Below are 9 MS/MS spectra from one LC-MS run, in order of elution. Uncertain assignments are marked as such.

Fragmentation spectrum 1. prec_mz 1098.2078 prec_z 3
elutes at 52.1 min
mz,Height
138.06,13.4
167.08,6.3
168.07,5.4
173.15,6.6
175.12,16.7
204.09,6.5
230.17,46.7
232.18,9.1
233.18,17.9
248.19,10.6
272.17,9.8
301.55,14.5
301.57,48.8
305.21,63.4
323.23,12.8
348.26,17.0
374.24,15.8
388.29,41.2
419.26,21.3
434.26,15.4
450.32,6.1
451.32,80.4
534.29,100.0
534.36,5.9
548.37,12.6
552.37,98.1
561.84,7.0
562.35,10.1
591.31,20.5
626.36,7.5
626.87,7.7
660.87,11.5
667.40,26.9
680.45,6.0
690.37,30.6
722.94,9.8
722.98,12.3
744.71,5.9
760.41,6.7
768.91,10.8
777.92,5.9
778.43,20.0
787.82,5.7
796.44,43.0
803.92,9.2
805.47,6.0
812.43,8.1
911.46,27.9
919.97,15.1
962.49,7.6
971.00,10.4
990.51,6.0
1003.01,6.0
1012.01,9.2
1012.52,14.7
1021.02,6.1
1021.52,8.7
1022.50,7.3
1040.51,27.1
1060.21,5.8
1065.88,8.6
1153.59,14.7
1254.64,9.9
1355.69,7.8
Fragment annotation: 451.32 y1 +K(+304.21); 552.37 y2 +T; 667.40 y3 +D; 796.44 y4 +E; 911.46 y5 +D; 1040.51 y6 +E; 1153.59 y7 +I; 1254.64 y8 +T; 1355.69 y9 +T; 419.26 b1 +(+304.21)-N; 534.29 b2 +D; 591.31 b3 +G; 690.37 b4 +V; 561.84 b5²⁺ +K(+304.21); 626.36 b6²⁺ +E; 534.36 y2-H2O; 778.43 y4-H2O; 1022.50 y6-H2O; 660.87 b7-H3PO4²⁺; 768.91 b9-H3PO4²⁺; 812.43 b10-H3PO4²⁺; 919.97 b12-H3PO4²⁺; 1021.02 b14-H3PO4²⁺; 305.21 whole tag; 562.35 b5²⁺ isotope; 626.87 b6²⁺ isotope; 1021.52 b14-H3PO4²⁺ isotope
Peptide matches: {"(+304.21)-NDGVK(+304.21)ES(+79.97)SESTNTTIEDEDTK(+304.21) picked at isotope +1": "probable, 85%", "(+304.21)-NDGVK(+304.21)ESS(+79.97)ESTNTTIEDEDTK(+304.21) picked at isotope +1": "outside chance, 10%", "(+304.21)-NDGVK(+304.21)ESSES(+79.97)TNTTIEDEDTK(+304.21) picked at isotope +1": "outside chance, 5%"}
Positional isomers that this scan does not fully resolve.
Calculated monoisotopic mass: 3290.5861 Da
Explained intensity: 60%
Source protein: Calcium/calmodulin-dependent protein kinase type II subunit alpha (Camk2a, P11798)

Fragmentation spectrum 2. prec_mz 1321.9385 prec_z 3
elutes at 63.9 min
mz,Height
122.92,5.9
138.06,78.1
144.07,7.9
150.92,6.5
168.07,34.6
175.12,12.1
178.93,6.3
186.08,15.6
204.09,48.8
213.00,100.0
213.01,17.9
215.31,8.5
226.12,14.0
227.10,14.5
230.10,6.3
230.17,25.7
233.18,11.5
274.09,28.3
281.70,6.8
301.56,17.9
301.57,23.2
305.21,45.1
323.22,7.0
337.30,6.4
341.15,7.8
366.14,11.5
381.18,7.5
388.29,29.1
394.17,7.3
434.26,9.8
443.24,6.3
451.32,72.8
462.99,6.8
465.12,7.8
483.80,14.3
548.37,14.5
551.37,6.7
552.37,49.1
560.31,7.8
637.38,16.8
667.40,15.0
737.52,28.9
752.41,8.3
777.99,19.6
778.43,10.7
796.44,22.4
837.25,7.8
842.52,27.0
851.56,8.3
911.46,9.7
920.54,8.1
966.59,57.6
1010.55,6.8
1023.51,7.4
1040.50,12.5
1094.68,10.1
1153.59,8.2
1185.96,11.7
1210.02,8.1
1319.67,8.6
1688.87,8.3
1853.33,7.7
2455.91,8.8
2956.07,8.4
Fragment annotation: 451.32 y1 +K(+304.21); 552.37 y2 +T; 667.40 y3 +D; 796.44 y4 +E; 911.46 y5 +D; 1040.50 y6 +E; 1153.59 y7 +I; 737.52 b1 +(+304.21)-K(+304.21); 851.56 b2 +N; 966.59 b3 +D; 483.80 b3²⁺; 777.99 b6²⁺ +GVK(+304.21); 842.52 b7²⁺ +E; 778.43 y4-H2O; 920.54 b9-H3PO4²⁺; 305.21 whole tag
Peptide matches: {"(+304.21)-K(+304.21)NDGVK(+304.21)ESS(+79.97)ES(+79.97)T(+79.97)NTT(+79.97)IEDEDTK(+304.21)": "outside chance, 15%", "(+304.21)-K(+304.21)NDGVK(+304.21)ESS(+79.97)ES(+79.97)T(+79.97)NT(+79.97)TIEDEDTK(+304.21)": "outside chance, 15%", "(+304.21)-K(+304.21)NDGVK(+304.21)ESS(+79.97)ES(+79.97)TNT(+79.97)T(+79.97)IEDEDTK(+304.21)": "outside chance, 15%", "(+304.21)-K(+304.21)NDGVK(+304.21)ESS(+79.97)EST(+79.97)NT(+79.97)T(+79.97)IEDEDTK(+304.21)": "outside chance, 10%"}
Positional isomers that this scan does not fully resolve.

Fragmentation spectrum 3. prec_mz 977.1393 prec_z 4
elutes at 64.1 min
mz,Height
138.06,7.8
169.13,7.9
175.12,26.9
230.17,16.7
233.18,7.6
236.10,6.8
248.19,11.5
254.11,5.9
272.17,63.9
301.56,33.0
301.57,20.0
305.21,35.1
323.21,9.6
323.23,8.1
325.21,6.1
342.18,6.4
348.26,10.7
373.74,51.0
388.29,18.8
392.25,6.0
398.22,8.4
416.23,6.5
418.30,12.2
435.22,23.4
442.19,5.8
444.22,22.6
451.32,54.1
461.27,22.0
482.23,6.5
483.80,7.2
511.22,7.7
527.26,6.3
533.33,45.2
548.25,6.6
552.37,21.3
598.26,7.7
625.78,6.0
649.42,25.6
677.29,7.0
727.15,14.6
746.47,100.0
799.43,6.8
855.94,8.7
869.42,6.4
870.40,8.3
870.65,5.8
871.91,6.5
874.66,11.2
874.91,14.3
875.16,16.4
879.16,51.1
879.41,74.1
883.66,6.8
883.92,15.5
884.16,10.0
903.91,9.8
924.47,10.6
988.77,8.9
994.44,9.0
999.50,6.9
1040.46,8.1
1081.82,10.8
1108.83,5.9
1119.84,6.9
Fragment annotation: 175.12 y1 +R; 272.17 y2 +P; 418.30 b1 +(+304.21)-L; 533.33 b2 +D; 799.43 b4 +HE; 398.22 y4-H3PO4; 527.26 y5-H3PO4; 342.18 y6-H3PO4²⁺; 869.42 y8-H3PO4; 435.22 y8-H3PO4²⁺; 625.78 y11-H3PO4²⁺; 855.94 b12-H3PO4²⁺; 305.21 whole tag
Peptide matches: {"(+304.21)-LDHELS(+79.97)LDRESEAGTGS(+79.97)S(+79.97)EHEDGEREGS(+79.97)PR": "outside chance, 25%", "(+304.21)-LDHELS(+79.97)LDRESEAGT(+79.97)GSS(+79.97)EHEDGEREGS(+79.97)PR": "outside chance, 15%", "(+304.21)-LDHELS(+79.97)LDRESEAGT(+79.97)GS(+79.97)SEHEDGEREGS(+79.97)PR": "outside chance, 15%", "(+304.21)-LDHELS(+79.97)LDRES(+79.97)EAGTGSS(+79.97)EHEDGEREGS(+79.97)PR": "outside chance, 5%"}
Positional isomers that this scan does not fully resolve.

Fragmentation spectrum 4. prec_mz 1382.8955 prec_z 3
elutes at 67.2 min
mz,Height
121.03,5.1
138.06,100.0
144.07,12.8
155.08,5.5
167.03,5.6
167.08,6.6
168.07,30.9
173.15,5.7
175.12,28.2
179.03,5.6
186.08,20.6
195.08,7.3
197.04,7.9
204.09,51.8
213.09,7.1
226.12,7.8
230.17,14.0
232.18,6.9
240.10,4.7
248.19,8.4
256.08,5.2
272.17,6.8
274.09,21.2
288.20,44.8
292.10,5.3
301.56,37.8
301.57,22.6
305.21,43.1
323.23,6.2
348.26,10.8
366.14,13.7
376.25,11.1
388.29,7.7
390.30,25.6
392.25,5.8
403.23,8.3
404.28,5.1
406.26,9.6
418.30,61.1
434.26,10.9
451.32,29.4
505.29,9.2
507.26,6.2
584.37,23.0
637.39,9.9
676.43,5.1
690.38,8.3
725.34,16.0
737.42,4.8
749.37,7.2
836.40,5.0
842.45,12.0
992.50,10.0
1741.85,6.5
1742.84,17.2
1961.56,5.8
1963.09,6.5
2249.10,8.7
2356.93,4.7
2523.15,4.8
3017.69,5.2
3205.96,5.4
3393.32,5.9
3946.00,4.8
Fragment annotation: 175.12 y1 +R; 288.20 y2 +L; 403.23 y3 +D; 690.38 y6 +SSL; 992.50 y9 +SSQ; 376.25 b1 +(+304.21)-A; 505.29 b2 +E; 749.37 b4 +ED; 836.40 b5 +S; 348.26 a1; 305.21 whole tag
Peptide matches: {"(+304.21)-AEEDSGNQNS(+79.97)EQIPDGGGGGGGGSDS(+79.97)EAESSQSSLDLR picked at isotope +2": "outside chance, 20%", "(+304.21)-AEEDSGNQNS(+79.97)EQIPDGGGGGGGGS(+79.97)DSEAESSQSSLDLR picked at isotope +2": "outside chance, 10%", "(+304.21)-AEEDSGNQNSEQIPDGGGGGGGGS(+79.97)DS(+79.97)EAESSQSSLDLR picked at isotope +2": "outside chance, 5%", "(+304.21)-AEEDSGNQN(+0.98)S(+79.97)EQIPDGGGGGGGGS(+79.97)DSEAESSQSSLDLR picked at isotope +1": "outside chance, 5%"}

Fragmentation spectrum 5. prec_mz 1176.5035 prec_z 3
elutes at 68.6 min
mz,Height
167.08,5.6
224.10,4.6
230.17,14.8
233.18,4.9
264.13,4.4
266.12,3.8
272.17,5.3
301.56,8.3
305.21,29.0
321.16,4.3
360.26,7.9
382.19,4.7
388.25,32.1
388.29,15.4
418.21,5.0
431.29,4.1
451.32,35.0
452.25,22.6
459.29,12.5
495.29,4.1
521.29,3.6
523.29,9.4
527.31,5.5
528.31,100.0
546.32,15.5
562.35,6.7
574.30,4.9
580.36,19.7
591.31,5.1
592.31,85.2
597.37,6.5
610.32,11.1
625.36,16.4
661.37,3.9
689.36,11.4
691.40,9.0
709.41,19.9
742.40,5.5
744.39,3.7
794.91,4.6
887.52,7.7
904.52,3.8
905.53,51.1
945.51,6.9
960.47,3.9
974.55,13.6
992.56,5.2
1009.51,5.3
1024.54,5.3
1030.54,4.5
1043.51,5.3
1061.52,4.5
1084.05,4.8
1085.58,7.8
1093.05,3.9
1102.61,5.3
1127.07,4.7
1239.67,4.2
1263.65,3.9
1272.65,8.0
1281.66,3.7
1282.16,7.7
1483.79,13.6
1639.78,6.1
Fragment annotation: 451.32 y1 +K(+304.21); 580.36 y2 +E; 709.41 y3 +E; 905.53 y5 +PV; 452.25 b1 +(+304.21)-M(+15.99); 523.29 b2 +A; 562.35 y2-H2O; 691.40 y3-H2O; 887.52 y5-H2O; 974.55 y6-H3PO4; 1102.61 y7-H3PO4; 1239.67 y8-H3PO4; 1483.79 y10-H3PO4; 742.40 y10-H3PO4²⁺; 459.29 b2-CH4SO; 592.31 b3-H3PO4; 689.36 b4-H3PO4; 495.29 a2; 266.12 HQ internal; 382.19 PFH internal; 305.21 whole tag
Peptide matches: {"(+304.21)-M(+15.99)AS(+79.97)PPPS(+79.97)GPPSAAHT(+79.97)PFHQS(+79.97)PVEEK(+304.21)": "uncertain, 45%", "(+304.21)-M(+15.99)AS(+79.97)PPPSGPPS(+79.97)AAHT(+79.97)PFHQS(+79.97)PVEEK(+304.21)": "outside chance, 35%", "(+304.21)-M(+15.99)AS(+79.97)PPPS(+79.97)GPPS(+79.97)AAHTPFHQS(+79.97)PVEEK(+304.21)": "outside chance, 15%", "(+304.21)-M(+15.99)ASPPPS(+79.97)GPPS(+79.97)AAHT(+79.97)PFHQS(+79.97)PVEEK(+304.21)": "outside chance, 10%"}
Positional isomers that this scan does not fully resolve.
Source protein: Microtubule-associated protein 1A (Map1a, Q9QYR6)

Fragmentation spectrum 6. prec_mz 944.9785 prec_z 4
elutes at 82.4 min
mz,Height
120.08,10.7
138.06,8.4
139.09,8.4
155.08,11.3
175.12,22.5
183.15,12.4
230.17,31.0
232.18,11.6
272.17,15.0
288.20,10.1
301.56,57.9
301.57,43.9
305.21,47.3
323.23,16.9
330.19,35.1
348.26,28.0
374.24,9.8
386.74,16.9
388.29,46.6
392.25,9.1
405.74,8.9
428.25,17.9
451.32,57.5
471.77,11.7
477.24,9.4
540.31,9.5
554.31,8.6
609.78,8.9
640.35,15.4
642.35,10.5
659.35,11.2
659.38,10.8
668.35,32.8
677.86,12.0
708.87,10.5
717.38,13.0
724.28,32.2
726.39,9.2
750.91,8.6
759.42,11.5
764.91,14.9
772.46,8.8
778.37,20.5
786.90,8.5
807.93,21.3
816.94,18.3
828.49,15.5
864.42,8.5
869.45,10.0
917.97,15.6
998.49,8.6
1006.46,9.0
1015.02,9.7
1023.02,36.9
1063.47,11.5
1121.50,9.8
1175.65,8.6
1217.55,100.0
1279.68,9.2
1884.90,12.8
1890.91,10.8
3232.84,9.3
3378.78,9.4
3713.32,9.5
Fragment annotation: 175.12 y1 +R; 778.37 y8; 1006.46 y12; 1063.47 y13 +G; 1217.55 y15 +PG; 1023.02 y21²⁺; 1884.90 b15; 1279.68 b19²⁺; 659.38 b3-H3PO4; 330.19 b3-H3PO4²⁺; 772.46 b4-H3PO4; 386.74 b4-H3PO4²⁺; 477.24 b5-H2O²⁺; 554.31 b7-H3PO4²⁺; 668.35 b10-H3PO4²⁺; 816.94 b13-H3PO4²⁺; 828.49 PGGPSK(+304.21) internal; 120.08 imm(F); 305.21 whole tag
Peptide matches: {"(+304.21)-RES(+79.97)LTSFGNGPLSPGGPSK(+304.21)PGGGGGGPGSSSTSR picked at isotope +2": "probable, 90%"}
Calculated monoisotopic mass: 3773.8619 Da
Explained intensity: 38%
Source protein: Inositol 1,4,5-trisphosphate-gated calcium channel ITPR1 (Itpr1, P11881)

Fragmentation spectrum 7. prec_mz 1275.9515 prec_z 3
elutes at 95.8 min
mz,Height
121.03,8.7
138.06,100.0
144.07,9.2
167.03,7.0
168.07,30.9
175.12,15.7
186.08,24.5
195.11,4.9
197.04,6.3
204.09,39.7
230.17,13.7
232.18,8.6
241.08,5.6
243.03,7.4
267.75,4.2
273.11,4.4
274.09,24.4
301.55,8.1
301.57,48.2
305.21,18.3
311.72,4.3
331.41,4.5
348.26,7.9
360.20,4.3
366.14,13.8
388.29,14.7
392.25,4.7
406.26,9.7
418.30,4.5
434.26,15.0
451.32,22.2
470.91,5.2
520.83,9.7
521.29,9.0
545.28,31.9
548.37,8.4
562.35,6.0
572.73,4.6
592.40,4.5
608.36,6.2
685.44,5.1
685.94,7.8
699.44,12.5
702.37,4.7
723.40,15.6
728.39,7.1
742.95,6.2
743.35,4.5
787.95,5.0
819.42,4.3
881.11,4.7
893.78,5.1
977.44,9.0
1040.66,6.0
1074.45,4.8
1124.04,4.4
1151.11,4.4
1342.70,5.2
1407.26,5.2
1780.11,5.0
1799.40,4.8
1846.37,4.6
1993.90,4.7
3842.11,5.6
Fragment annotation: 175.12 y1 +R; 360.20 y3 +GQ; 545.28 y5 +GQ; 406.26 b1 +(+304.21)-T; 608.36 b3 +TT; 1040.66 b4 +K(+304.21); 520.83 b4²⁺; 699.44 b7²⁺ +PFI; 742.95 b8²⁺ +S; 743.35 y7-CH4SO; 305.21 whole tag
Peptide matches: {"(+304.21)-TTTK(+304.21)PFISITAQSSTESAQDAY(+79.97)M(+15.99)DGQGQR picked at isotope +2": "uncertain, 45%", "(+304.21)-TTTK(+304.21)PFISITAQSSTES(+79.97)AQDAYM(+15.99)DGQGQR picked at isotope +2": "outside chance, 15%", "(+304.21)-TTTK(+304.21)PFISITAQSS(+79.97)TESAQDAYM(+15.99)DGQGQR picked at isotope +2": "outside chance, 10%", "(+304.21)-TTTK(+304.21)PFISITAQS(+79.97)STESAQDAYM(+15.99)DGQGQR picked at isotope +2": "outside chance, 5%"}
Positional isomers that this scan does not fully resolve.

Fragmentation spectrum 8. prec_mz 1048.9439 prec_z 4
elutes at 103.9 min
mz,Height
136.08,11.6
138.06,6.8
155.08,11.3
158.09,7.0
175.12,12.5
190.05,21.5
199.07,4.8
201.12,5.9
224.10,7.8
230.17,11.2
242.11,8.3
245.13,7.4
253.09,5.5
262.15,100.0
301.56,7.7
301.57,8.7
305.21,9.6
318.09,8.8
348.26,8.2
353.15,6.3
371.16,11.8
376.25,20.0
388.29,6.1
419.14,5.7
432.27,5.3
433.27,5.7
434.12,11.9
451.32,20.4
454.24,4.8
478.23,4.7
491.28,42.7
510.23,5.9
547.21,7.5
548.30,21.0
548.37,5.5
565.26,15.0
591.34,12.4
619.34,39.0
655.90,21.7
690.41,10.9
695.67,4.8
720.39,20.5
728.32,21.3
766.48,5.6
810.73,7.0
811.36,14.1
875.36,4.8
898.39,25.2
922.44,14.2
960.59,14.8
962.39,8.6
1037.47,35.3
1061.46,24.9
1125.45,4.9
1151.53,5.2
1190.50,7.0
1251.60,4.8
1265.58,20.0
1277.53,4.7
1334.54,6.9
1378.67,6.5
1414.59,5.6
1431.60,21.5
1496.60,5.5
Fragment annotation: 175.12 y1 +R; 262.15 y2 +S; 478.23 y4 +TD; 565.26 y5 +S; 728.32 y6 +Y; 875.36 y7 +M(+15.99); 962.39 y8 +S; 1125.45 y9 +Y; 376.25 b1 +(+304.21)-A; 491.28 b2 +D; 548.30 b3 +G; 619.34 b4 +A; 720.39 b5 +T; 922.44 b7 +SD; 1037.47 b8 +D; 1265.58 b10 +LD; 1378.67 b11 +L; 158.09 y1-NH3; 245.13 y2-NH3; 811.36 y7-CH4SO; 898.39 y8-CH4SO; 1061.46 y9-CH4SO; 1190.50 y10-CH4SO; 1414.59 y24-H3PO4²⁺; 348.26 a1; 591.34 a4; 155.08 PG internal; 201.12 LS internal; 253.09 HD internal; 318.09 SDD internal; 419.14 TSDD internal; 136.08 imm(Y); 305.21 whole tag
Peptide matches: {"(+304.21)-ADGATSDDLDLHDDRLSYLS(+79.97)APGS(+79.97)EYSM(+15.99)YSTDSR picked at isotope +2": "outside chance, 25%", "(+304.21)-ADGATSDDLDLHDDRLS(+79.97)YLS(+79.97)APGSEYSM(+15.99)YSTDSR picked at isotope +2": "outside chance, 20%", "(+304.21)-ADGATSDDLDLHDDRLS(+79.97)YLSAPGS(+79.97)EYSM(+15.99)YSTDSR picked at isotope +2": "outside chance, 15%", "(+304.21)-ADGATSDDLDLHDDRLSY(+79.97)LSAPGS(+79.97)EYSM(+15.99)YSTDSR picked at isotope +2": "outside chance, 15%"}
Positional isomers that this scan does not fully resolve.

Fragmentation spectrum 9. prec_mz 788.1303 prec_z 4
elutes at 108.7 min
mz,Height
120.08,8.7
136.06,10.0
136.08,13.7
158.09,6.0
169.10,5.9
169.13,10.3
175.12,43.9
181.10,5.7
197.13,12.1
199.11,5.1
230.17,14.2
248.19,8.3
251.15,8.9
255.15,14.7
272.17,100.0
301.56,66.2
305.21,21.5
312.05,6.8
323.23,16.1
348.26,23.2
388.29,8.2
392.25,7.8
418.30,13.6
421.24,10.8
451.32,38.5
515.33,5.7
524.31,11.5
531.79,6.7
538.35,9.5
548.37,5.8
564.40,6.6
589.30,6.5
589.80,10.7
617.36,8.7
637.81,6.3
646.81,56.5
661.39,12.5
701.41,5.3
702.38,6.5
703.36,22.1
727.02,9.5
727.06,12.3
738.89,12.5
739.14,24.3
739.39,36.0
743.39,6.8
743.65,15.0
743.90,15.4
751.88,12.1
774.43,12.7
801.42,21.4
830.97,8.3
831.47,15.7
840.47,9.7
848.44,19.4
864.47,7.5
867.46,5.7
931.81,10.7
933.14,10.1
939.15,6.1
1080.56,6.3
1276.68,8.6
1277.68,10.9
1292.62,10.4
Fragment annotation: 175.12 y1 +R; 272.17 y2 +P; 531.79 b6²⁺; 589.30 b7²⁺ +D; 1292.62 b8 +D; 646.81 b8²⁺; 703.36 b9²⁺ +L; 751.88 b10²⁺ +P; 801.42 b11²⁺ +V; 702.38 b15³⁺; 158.09 y1-NH3; 255.15 y2-NH3; 515.33 b2-NH3; 701.41 b3-NH3; 637.81 b8-H2O²⁺; 136.08 imm(Y); 305.21 whole tag; 589.80 b7²⁺ isotope
Peptide matches: {"(+304.21)-RAWNTEDDLPVYLARPGS(+79.97)AAQT(+79.97)PR picked at isotope +1": "uncertain, 45%", "(+304.21)-RAWNTEDDLPVY(+79.97)LARPGSAAQT(+79.97)PR picked at isotope +1": "outside chance, 35%"}
Positional isomers that this scan does not fully resolve.
Source protein: Dihydropyrimidinase-related protein 1 (Crmp1, Q6P1J1)

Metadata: The material is from Mus musculus. Peptides were produced with trypsin as the protease. Acquisition: HCD on Q Exactive HF.